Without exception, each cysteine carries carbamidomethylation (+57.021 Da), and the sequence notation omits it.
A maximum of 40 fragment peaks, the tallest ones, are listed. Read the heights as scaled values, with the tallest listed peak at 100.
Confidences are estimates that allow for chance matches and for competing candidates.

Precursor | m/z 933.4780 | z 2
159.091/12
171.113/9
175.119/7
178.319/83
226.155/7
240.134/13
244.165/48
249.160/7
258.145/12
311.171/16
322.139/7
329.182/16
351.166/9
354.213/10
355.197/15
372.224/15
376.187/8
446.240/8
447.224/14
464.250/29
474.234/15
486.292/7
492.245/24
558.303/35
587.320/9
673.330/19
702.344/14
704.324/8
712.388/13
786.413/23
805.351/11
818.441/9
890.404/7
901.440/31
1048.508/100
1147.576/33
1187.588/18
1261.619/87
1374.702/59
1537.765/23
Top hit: LGSAYLNVFDLDWQPK
Estimated probability: 99%
Next best: nothing close
Modified residues: none
Chemical formula: C88H128N20O25
Precursor error: +2.9 ppm
Intensity explained: 78%
Precursor neutral mass: 1864.941 Da
Order not shown by the fragments: L1-G2, P15-K16
Peak identities:
y2+: 244.165
y3+: 372.224
y4+: 558.303
y5+: 673.330
y6+: 786.413
y7+: 901.440
y8+: 1048.508
y9+: 1147.576
y10+: 1261.619
y11+: 1374.702
y12+: 1537.765
b2+: 171.113
b3+: 258.145
b4+: 329.182
b5+: 492.245
b8+: 818.441
y2-H2O+: 226.155
y3-H2O+: 354.213
y3-NH3+: 355.197
b3-H2O+: 240.134
b4-H2O+: 311.171
b5-H2O+: 474.234
b6-H2O+: 587.320
b7-NH3+: 702.344
a5+: 464.250
internal-SAY: 322.139
internal-FDL: 376.187
immonium W: 159.091

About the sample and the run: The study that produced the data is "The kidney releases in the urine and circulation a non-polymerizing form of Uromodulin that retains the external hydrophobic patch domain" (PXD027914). Experimental condition: organism: Homo sapiens; method: Orbitrap Fusion Lumos, trypsin digest, EThcD. Digestion enzyme: trypsin. Note that fragmentation was by HCD.